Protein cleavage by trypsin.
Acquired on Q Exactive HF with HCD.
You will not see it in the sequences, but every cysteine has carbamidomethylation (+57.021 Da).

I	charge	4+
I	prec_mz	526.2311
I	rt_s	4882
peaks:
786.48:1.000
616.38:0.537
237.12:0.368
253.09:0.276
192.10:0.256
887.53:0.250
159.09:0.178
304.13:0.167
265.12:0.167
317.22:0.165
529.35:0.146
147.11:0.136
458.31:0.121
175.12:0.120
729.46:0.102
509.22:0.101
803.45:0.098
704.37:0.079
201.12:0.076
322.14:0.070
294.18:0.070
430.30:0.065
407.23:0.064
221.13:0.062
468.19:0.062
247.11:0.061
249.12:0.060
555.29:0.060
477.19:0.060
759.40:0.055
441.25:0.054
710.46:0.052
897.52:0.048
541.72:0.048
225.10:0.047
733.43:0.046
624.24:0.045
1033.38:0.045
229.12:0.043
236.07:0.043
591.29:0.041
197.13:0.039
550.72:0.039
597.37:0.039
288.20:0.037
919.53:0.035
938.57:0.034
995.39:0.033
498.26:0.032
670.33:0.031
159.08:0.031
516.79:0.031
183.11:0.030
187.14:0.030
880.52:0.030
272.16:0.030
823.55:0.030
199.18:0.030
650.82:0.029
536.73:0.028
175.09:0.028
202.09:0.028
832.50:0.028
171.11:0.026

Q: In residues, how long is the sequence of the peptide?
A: 16 residues long.

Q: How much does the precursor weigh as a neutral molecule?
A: It is 2100.895 Da, since (m/z − 1.00728) × 4 gives that value.

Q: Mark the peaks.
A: 147.11 y1, 159.09 immonium W, 221.13 y3++, 225.10 a2, 253.09 b2, 294.18 y2, 441.25 y3, 468.19 b8-H2O++, 477.19 b8++, 541.72 b9-H2O++, 550.72 b9++, 555.29 y4, 624.24 b10++

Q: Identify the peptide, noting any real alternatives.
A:
  DHPESYHSFM[+15.9949]WNNFFK | high, 99%

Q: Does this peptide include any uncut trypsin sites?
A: It has none.

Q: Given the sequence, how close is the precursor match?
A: m/z calculated: 526.2270. Resulting error: +7.8 ppm.

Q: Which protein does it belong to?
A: Glucosamine-6-phosphate deaminase 1 (GNPDA1, P46926), residues 80 to 95.

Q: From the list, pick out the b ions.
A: b2, b8, b9 and b10.